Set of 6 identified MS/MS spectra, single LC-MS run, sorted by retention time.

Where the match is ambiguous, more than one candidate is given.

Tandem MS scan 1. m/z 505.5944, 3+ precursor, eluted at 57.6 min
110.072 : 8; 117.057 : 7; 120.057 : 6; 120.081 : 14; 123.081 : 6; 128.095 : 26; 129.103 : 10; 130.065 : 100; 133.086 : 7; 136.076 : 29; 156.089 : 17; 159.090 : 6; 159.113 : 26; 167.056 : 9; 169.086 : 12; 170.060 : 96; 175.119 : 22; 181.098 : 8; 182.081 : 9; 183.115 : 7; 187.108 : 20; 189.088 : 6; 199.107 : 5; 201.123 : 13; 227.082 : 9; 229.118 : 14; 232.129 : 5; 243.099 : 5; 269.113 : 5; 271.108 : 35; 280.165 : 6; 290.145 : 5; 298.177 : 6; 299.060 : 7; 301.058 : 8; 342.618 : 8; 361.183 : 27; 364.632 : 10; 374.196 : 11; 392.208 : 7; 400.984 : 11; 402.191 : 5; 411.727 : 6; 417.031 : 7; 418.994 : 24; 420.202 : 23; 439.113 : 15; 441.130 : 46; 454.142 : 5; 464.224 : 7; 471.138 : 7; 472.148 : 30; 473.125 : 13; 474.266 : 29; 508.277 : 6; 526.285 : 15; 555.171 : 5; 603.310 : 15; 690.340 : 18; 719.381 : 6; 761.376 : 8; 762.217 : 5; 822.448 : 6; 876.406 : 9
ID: LDPTVLDASELAN(+0.98)R
Estimated confidence: 99%
Molecular formula: C64H107N17O25 | Calculated mass: 1513.7624 Da | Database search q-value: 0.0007 | Order not shown by the fragments: L1-D2, P3-V5
Marked peaks:
110.072 : 8 none; 117.057 : 7 none; 120.057 : 6 none; 120.081 : 14 none; 123.081 : 6 none; 128.095 : 26 none; 129.103 : 10 none; 130.065 : 100 none; 133.086 : 7 none; 136.076 : 29 none; 156.089 : 17 none; 159.090 : 6 none; 159.113 : 26 none; 167.056 : 9 none; 169.086 : 12 none; 170.060 : 96 none; 175.119 : 22 y1; 181.098 : 8 y3²⁺; 182.081 : 9 none; 183.115 : 7 none; 187.108 : 20 none; 189.088 : 6 none; 199.107 : 5 none; 201.123 : 13 a2; 227.082 : 9 none; 229.118 : 14 b2; 232.129 : 5 none; 243.099 : 5 none; 269.113 : 5 none; 271.108 : 35 none; 280.165 : 6 none; 290.145 : 5 y2; 298.177 : 6 a3; 299.060 : 7 none; 301.058 : 8 none; 342.618 : 8 none; 361.183 : 27 y3; 364.632 : 10 none; 374.196 : 11 none; 392.208 : 7 none; 400.984 : 11 none; 402.191 : 5 none; 411.727 : 6 none; 417.031 : 7 none; 418.994 : 24 none; 420.202 : 23 none; 439.113 : 15 none; 441.130 : 46 none; 454.142 : 5 none; 464.224 : 7 none; 471.138 : 7 none; 472.148 : 30 none; 473.125 : 13 none; 474.266 : 29 y4; 508.277 : 6 b5-H2O; 526.285 : 15 b5; 555.171 : 5 none; 603.310 : 15 y5; 690.340 : 18 y6; 719.381 : 6 none; 761.376 : 8 y7; 762.217 : 5 none; 822.448 : 6 none; 876.406 : 9 y8

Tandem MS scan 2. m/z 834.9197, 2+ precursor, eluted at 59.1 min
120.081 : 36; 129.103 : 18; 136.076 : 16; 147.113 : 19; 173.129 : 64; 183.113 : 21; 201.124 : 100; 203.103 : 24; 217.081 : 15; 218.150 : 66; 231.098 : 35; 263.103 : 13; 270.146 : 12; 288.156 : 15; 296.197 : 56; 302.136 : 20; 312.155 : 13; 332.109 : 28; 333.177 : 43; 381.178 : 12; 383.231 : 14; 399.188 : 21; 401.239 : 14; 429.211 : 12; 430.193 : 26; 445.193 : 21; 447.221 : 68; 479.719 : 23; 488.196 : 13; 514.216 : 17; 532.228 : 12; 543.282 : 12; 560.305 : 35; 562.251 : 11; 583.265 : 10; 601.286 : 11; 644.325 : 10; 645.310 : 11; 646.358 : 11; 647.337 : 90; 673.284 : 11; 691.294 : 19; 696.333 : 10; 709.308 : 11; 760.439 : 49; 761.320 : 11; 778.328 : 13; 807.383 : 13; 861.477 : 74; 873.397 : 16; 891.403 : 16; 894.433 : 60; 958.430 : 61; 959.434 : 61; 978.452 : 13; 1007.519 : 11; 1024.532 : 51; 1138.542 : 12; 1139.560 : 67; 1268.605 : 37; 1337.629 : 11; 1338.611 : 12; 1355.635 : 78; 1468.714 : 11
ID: LSLSEN(+0.98)YTLSINN(+0.98)AK
Estimated confidence: 99%
Molecular formula: C72H117N17O28 | Calculated mass: 1667.8254 Da | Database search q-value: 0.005 | Order not shown by the fragments: L1-S2, T8-L9
Marked peaks:
120.081 : 36 none; 129.103 : 18 y1-H2O; 136.076 : 16 imm(Y); 147.113 : 19 y1; 173.129 : 64 a2; 183.113 : 21 b2-H2O; 201.124 : 100 b2; 203.103 : 24 none; 217.081 : 15 int(SE); 218.150 : 66 y2; 231.098 : 35 none; 263.103 : 13 none; 270.146 : 12 int(SLS-H2O); 288.156 : 15 int(SLS); 296.197 : 56 b3-H2O; 302.136 : 20 none; 312.155 : 13 none; 332.109 : 28 int(SEN(+0.98)); 333.177 : 43 y3; 381.178 : 12 none; 383.231 : 14 b4-H2O; 399.188 : 21 none; 401.239 : 14 b4; 429.211 : 12 y4-H2O; 430.193 : 26 y4-NH3; 445.193 : 21 int(LSEN(+0.98)); 447.221 : 68 y4; 479.719 : 23 none; 488.196 : 13 none; 514.216 : 17 none; 532.228 : 12 none; 543.282 : 12 y5-NH3; 560.305 : 35 y5; 562.251 : 11 none; 583.265 : 10 none; 601.286 : 11 none; 644.325 : 10 none; 645.310 : 11 b6; 646.358 : 11 none; 647.337 : 90 y6; 673.284 : 11 none; 691.294 : 19 none; 696.333 : 10 none; 709.308 : 11 none; 760.439 : 49 none; 761.320 : 11 none; 778.328 : 13 none; 807.383 : 13 none; 861.477 : 74 y8; 873.397 : 16 none; 891.403 : 16 b8-H2O; 894.433 : 60 none; 958.430 : 61 none; 959.434 : 61 none; 978.452 : 13 none; 1007.519 : 11 none; 1024.532 : 51 y9; 1138.542 : 12 none; 1139.560 : 67 y10; 1268.605 : 37 y11; 1337.629 : 11 y12-H2O; 1338.611 : 12 y12-NH3; 1355.635 : 78 y12; 1468.714 : 11 y13

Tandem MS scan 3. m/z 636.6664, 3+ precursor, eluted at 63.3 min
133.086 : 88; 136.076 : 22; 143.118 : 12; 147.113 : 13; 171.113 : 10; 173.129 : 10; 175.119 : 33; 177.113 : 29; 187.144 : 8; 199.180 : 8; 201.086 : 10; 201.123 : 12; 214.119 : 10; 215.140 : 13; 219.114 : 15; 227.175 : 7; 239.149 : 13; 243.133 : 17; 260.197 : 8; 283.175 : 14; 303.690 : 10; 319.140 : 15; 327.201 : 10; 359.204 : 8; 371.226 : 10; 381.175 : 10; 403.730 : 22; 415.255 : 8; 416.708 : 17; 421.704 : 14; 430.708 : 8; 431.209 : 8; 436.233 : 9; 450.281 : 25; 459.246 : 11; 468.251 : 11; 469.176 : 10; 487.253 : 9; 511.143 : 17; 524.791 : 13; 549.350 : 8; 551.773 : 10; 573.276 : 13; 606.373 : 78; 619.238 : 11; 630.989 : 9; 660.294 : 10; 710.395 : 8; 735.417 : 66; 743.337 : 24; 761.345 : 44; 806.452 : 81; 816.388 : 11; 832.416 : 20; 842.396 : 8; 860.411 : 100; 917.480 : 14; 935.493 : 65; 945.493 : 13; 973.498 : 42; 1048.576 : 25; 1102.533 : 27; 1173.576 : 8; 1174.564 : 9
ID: ASN(+0.98)RTETVLEAEGVFKR
Estimated confidence: 90%
Molecular formula: C81H134N24O29 | Calculated mass: 1906.9749 Da | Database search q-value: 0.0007 | Order not shown by the fragments: A1-E6, F15-K16
Marked peaks:
133.086 : 88 none; 136.076 : 22 none; 143.118 : 12 none; 147.113 : 13 none; 171.113 : 10 none; 173.129 : 10 int(TV-CO); 175.119 : 33 y1; 177.113 : 29 none; 187.144 : 8 none; 199.180 : 8 none; 201.086 : 10 int(EA); 201.123 : 12 int(TV); 214.119 : 10 none; 215.140 : 13 int(LE-CO); 219.114 : 15 none; 227.175 : 7 none; 239.149 : 13 none; 243.133 : 17 int(LE); 260.197 : 8 none; 283.175 : 14 none; 303.690 : 10 y5²⁺; 319.140 : 15 none; 327.201 : 10 none; 359.204 : 8 y6-H2O²⁺; 371.226 : 10 none; 381.175 : 10 b7²⁺; 403.730 : 22 y7²⁺; 415.255 : 8 none; 416.708 : 17 none; 421.704 : 14 b8-H2O²⁺; 430.708 : 8 b8²⁺; 431.209 : 8 b8²⁺ iso1; 436.233 : 9 none; 450.281 : 25 y3; 459.246 : 11 y8-H2O²⁺; 468.251 : 11 y8²⁺; 469.176 : 10 none; 487.253 : 9 b9²⁺; 511.143 : 17 none; 524.791 : 13 y9²⁺; 549.350 : 8 y4; 551.773 : 10 b10²⁺; 573.276 : 13 none; 606.373 : 78 y5; 619.238 : 11 none; 630.989 : 9 prec-NH3³⁺; 660.294 : 10 b6; 710.395 : 8 none; 735.417 : 66 y6; 743.337 : 24 b7-H2O; 761.345 : 44 b7; 806.452 : 81 y7; 816.388 : 11 none; 832.416 : 20 a8; 842.396 : 8 b8-H2O; 860.411 : 100 b8; 917.480 : 14 y8-H2O; 935.493 : 65 y8; 945.493 : 13 a9; 973.498 : 42 b9; 1048.576 : 25 y9; 1102.533 : 27 b10; 1173.576 : 8 b11; 1174.564 : 9 none

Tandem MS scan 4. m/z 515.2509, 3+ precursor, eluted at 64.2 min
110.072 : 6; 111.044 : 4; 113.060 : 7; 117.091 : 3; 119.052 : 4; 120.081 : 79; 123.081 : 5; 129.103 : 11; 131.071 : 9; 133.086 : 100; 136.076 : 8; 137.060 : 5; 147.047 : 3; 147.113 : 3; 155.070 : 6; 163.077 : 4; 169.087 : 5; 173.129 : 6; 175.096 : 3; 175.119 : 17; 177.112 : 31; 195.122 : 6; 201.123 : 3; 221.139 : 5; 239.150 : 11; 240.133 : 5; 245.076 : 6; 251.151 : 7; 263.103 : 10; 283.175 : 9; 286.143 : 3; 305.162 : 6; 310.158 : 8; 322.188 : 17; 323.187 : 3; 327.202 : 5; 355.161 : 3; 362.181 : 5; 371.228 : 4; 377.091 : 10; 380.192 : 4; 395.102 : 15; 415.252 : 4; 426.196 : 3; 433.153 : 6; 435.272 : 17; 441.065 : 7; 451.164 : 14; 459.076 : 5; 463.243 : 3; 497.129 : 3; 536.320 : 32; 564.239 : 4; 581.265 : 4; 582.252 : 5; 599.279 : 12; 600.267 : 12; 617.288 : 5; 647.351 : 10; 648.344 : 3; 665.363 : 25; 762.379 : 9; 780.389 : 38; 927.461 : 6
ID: QKN(+0.98)SSAFN(+0.98)ETLFR
Estimated confidence: 98%
Molecular formula: C67H102N18O24 | Calculated mass: 1542.7314 Da | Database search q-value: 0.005 | Order not shown by the fragments: Q1-A6
Marked peaks:
110.072 : 6 none; 111.044 : 4 none; 113.060 : 7 none; 117.091 : 3 none; 119.052 : 4 none; 120.081 : 79 b2-H2O²⁺; 123.081 : 5 none; 129.103 : 11 none; 131.071 : 9 none; 133.086 : 100 none; 136.076 : 8 none; 137.060 : 5 none; 147.047 : 3 none; 147.113 : 3 none; 155.070 : 6 none; 163.077 : 4 none; 169.087 : 5 none; 173.129 : 6 none; 175.096 : 3 none; 175.119 : 17 y1; 177.112 : 31 none; 195.122 : 6 none; 201.123 : 3 none; 221.139 : 5 none; 239.150 : 11 b2-H2O; 240.133 : 5 b2-NH3; 245.076 : 6 int(N(+0.98)E); 251.151 : 7 none; 263.103 : 10 int(FN(+0.98)); 283.175 : 9 none; 286.143 : 3 none; 305.162 : 6 y2-NH3; 310.158 : 8 none; 322.188 : 17 y2; 323.187 : 3 none; 327.202 : 5 none; 355.161 : 3 b3-NH3; 362.181 : 5 none; 371.228 : 4 none; 377.091 : 10 none; 380.192 : 4 none; 395.102 : 15 none; 415.252 : 4 none; 426.196 : 3 none; 433.153 : 6 none; 435.272 : 17 y3; 441.065 : 7 none; 451.164 : 14 none; 459.076 : 5 none; 463.243 : 3 none; 497.129 : 3 none; 536.320 : 32 y4; 564.239 : 4 none; 581.265 : 4 none; 582.252 : 5 none; 599.279 : 12 b6-H2O; 600.267 : 12 b6-NH3; 617.288 : 5 b6; 647.351 : 10 y5-H2O; 648.344 : 3 none; 665.363 : 25 y5; 762.379 : 9 y6-H2O; 780.389 : 38 y6; 927.461 : 6 y7

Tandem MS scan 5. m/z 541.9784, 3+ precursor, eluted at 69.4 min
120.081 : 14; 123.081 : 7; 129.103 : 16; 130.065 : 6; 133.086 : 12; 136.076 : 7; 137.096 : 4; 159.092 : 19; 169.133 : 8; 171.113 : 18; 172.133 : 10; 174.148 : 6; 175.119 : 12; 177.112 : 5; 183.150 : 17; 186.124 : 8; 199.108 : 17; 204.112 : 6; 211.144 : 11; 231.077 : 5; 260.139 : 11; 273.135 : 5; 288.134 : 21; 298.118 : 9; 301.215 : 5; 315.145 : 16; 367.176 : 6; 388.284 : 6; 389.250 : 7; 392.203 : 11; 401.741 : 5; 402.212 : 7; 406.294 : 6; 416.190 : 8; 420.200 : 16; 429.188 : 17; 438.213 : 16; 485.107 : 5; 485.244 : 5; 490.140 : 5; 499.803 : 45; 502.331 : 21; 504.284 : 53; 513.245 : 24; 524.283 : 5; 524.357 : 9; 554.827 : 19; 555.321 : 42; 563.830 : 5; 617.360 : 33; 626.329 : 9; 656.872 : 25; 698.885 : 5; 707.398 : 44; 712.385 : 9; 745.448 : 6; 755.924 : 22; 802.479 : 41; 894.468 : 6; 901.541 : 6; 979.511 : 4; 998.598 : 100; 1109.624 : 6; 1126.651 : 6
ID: LPTWQPVGKN(+0.98)LTLR
Estimated confidence: 99%
Molecular formula: C75H122N20O20 | Calculated mass: 1622.9144 Da | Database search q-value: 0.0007 | Protein: Intercellular adhesion molecule 1 (ICAM1, Q9ERF7) | Protein's organism: Cricetulus griseus | Order not shown by the fragments: T12-L13
Marked peaks:
120.081 : 14 none; 123.081 : 7 none; 129.103 : 16 none; 130.065 : 6 none; 133.086 : 12 none; 136.076 : 7 none; 137.096 : 4 none; 159.092 : 19 imm(W); 169.133 : 8 none; 171.113 : 18 int(PT-CO); 172.133 : 10 none; 174.148 : 6 none; 175.119 : 12 y1; 177.112 : 5 none; 183.150 : 17 a2; 186.124 : 8 y3-H2O²⁺; 199.108 : 17 int(PT); 204.112 : 6 none; 211.144 : 11 b2; 231.077 : 5 none; 260.139 : 11 int(TW-CO); 273.135 : 5 none; 288.134 : 21 int(TW); 298.118 : 9 none; 301.215 : 5 none; 315.145 : 16 int(WQ); 367.176 : 6 none; 388.284 : 6 none; 389.250 : 7 y3; 392.203 : 11 none; 401.741 : 5 y7²⁺; 402.212 : 7 none; 406.294 : 6 none; 416.190 : 8 int(TWQ); 420.200 : 16 none; 429.188 : 17 none; 438.213 : 16 none; 485.107 : 5 none; 485.244 : 5 none; 490.140 : 5 none; 499.803 : 45 y9²⁺; 502.331 : 21 y4; 504.284 : 53 b9²⁺; 513.245 : 24 int(PTWQ); 524.283 : 5 none; 524.357 : 9 none; 554.827 : 19 y10-H2O²⁺; 555.321 : 42 y10-NH3²⁺; 563.830 : 5 y10²⁺; 617.360 : 33 y5; 626.329 : 9 b5; 656.872 : 25 y11²⁺; 698.885 : 5 y12-NH3²⁺; 707.398 : 44 y12²⁺; 712.385 : 9 none; 745.448 : 6 y6; 755.924 : 22 y13²⁺; 802.479 : 41 y7; 894.468 : 6 none; 901.541 : 6 y8; 979.511 : 4 none; 998.598 : 100 y9; 1109.624 : 6 y10-NH3; 1126.651 : 6 y10

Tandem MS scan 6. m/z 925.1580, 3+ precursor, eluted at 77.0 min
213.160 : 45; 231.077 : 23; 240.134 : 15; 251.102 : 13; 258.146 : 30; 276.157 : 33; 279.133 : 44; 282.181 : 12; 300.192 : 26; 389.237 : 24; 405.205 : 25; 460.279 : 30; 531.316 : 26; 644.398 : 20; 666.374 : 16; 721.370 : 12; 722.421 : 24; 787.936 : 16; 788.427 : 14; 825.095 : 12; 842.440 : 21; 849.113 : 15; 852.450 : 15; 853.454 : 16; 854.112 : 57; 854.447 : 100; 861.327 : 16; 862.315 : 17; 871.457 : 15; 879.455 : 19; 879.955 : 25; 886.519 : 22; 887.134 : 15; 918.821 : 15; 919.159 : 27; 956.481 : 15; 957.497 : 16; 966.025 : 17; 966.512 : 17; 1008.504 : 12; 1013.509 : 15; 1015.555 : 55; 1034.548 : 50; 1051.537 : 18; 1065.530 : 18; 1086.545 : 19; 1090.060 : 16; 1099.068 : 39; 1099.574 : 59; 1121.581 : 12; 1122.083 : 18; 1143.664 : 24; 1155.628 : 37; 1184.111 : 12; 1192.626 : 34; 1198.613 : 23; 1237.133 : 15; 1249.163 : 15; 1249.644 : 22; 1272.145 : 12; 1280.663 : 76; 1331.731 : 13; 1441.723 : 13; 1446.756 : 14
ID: LVSYLEHNLEKN(+0.98)STKEEILAALEK via the M+1 peak
Estimated confidence: 90%
Molecular formula: C123H202N30O42 | Calculated mass: 2771.4593 Da | Order not shown by the fragments: S13-T14, E23-K24
Marked peaks:
213.160 : 45 b2; 231.077 : 23 none; 240.134 : 15 none; 251.102 : 13 int(SY); 258.146 : 30 y2-H2O; 276.157 : 33 y2; 279.133 : 44 none; 282.181 : 12 b3-H2O; 300.192 : 26 b3; 389.237 : 24 y3; 405.205 : 25 none; 460.279 : 30 y4; 531.316 : 26 y5; 644.398 : 20 y6; 666.374 : 16 y12²⁺; 721.370 : 12 b12²⁺; 722.421 : 24 none; 787.936 : 16 y14²⁺; 788.427 : 14 none; 825.095 : 12 y21³⁺; 842.440 : 21 b7; 849.113 : 15 none; 852.450 : 15 y15²⁺; 853.454 : 16 none; 854.112 : 57 y22³⁺; 854.447 : 100 y22³⁺ iso1; 861.327 : 16 none; 862.315 : 17 none; 871.457 : 15 none; 879.455 : 19 b15²⁺; 879.955 : 25 b15²⁺ iso1; 886.519 : 22 y8; 887.134 : 15 y23³⁺; 918.821 : 15 prec-H2O³⁺; 919.159 : 27 prec-NH3³⁺; 956.481 : 15 b8; 957.497 : 16 y17-NH3²⁺; 966.025 : 17 y17²⁺; 966.512 : 17 none; 1008.504 : 12 b17²⁺; 1013.509 : 15 none; 1015.555 : 55 y9; 1034.548 : 50 y18²⁺; 1051.537 : 18 none; 1065.530 : 18 none; 1086.545 : 19 none; 1090.060 : 16 y19-H2O²⁺; 1099.068 : 39 y19²⁺; 1099.574 : 59 y19²⁺ iso1; 1121.581 : 12 b19²⁺; 1122.083 : 18 b19²⁺ iso1; 1143.664 : 24 y10; 1155.628 : 37 y20²⁺; 1184.111 : 12 b21-NH3²⁺; 1192.626 : 34 b21²⁺; 1198.613 : 23 b10; 1237.133 : 15 y21²⁺; 1249.163 : 15 b22²⁺; 1249.644 : 22 none; 1272.145 : 12 y22-NH3²⁺; 1280.663 : 76 y22²⁺; 1331.731 : 13 y12; 1441.723 : 13 b12; 1446.756 : 14 y13

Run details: Sample species: Cricetulus griseus. The protease here was trypsin. Measured on Q Exactive HF-X.